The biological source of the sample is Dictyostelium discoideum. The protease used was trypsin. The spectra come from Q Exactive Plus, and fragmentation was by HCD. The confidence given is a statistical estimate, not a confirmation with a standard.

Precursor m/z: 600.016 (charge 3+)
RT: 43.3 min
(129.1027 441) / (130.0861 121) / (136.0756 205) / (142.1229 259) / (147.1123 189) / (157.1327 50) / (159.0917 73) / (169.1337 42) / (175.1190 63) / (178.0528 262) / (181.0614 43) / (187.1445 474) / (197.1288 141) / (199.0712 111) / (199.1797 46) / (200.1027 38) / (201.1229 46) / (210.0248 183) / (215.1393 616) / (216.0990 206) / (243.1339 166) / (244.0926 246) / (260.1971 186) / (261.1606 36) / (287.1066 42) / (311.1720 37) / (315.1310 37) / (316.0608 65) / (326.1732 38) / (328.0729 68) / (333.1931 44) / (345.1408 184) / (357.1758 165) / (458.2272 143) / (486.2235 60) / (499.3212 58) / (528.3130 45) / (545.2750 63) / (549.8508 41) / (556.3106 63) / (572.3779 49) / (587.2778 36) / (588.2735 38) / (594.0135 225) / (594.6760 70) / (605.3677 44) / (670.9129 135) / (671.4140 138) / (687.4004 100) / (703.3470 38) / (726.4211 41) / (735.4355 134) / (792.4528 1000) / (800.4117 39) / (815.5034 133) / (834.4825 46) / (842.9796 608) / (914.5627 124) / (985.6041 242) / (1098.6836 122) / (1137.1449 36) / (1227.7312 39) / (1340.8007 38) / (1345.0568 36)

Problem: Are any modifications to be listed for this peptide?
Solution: Negative.

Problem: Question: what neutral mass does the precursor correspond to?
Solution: 1797.026 Da = 3 × (m/z − 1.00728).

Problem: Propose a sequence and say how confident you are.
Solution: ITNELEIAVKDAQILK
Posterior probability: 0.99

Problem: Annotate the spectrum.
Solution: y1-H2O 129.1027 | y1-NH3 130.0861 | y1 147.1123 | y3^2 187.1445 | b2-H2O 197.1288 | internal-AQ 200.1027 | b2 215.1393 | internal-TN 216.0990 | internal-EL 243.1339 | internal-NE 244.0926 | y2 260.1971 | b3-H2O 311.1720 | internal-DAQ 315.1310 | internal-TNE 345.1408 | internal-NEL 357.1758 | b4 458.2272 | internal-NELE 486.2235 | y10^2 549.8508 | b10^2 556.3106 | y5 572.3779 | precursor-H2O^3 594.0135 | y11-H2O^2 605.3677 | y12^2 670.9129 | y12^2+i 671.4140 | y6 687.4004 | y13-H2O^2 726.4211 | y13^2 735.4355 | y14^2 792.4528 | y7 815.5034 | y15^2 842.9796 | y8 914.5627 | y9 985.6041 | y10 1098.6836 | y11 1227.7312 | y12 1340.8007

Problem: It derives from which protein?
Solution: Nuclear pore complex protein nup54 (nup54, Q55BX5), residues 416 to 431.

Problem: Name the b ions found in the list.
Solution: b2, b4 and b10.